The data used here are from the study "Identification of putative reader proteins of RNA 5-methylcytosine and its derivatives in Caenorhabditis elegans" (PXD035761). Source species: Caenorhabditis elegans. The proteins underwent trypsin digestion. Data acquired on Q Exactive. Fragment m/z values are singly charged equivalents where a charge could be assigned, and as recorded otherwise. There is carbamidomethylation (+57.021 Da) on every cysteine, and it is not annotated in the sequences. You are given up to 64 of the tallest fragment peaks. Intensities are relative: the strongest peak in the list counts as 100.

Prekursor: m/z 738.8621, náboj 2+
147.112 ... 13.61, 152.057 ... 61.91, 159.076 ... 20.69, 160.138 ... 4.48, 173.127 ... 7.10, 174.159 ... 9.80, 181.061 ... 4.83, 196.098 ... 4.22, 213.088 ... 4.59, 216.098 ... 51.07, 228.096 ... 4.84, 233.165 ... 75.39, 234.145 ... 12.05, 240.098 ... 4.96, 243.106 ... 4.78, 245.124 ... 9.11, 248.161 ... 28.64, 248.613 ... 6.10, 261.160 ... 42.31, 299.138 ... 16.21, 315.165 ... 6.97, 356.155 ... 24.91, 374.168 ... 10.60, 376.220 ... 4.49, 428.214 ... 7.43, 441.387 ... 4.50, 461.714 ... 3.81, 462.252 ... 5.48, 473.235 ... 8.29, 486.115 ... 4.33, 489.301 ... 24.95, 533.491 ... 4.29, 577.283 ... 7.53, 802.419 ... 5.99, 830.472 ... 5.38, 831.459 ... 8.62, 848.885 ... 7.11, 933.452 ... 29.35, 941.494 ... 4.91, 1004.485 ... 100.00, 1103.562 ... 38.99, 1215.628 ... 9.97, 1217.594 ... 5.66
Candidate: SASQVANEIDDISK
Estimated confidence: 0.99
Close rivals: none
Modifications: none; Precursor mass error: -0.5 ppm; Bonds covered: 8 of 13; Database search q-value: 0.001; Species: Caenorhabditis elegans; Order not fixed by the main ion series: S1-A2, S3-Q4, N7-I9, D11-I12
Assigned peaks: 147.112 -> y1 | 159.076 -> b2 | 228.096 -> b3-18 | 234.145 -> y2 | 315.165 -> int(SQV) | 356.155 -> b4-18 | 374.168 -> b4 | 428.214 -> int(ANEI) | 462.252 -> y4 | 473.235 -> b5 | 577.283 -> y5 | 933.452 -> y8 | 1004.485 -> y9 | 1103.562 -> y10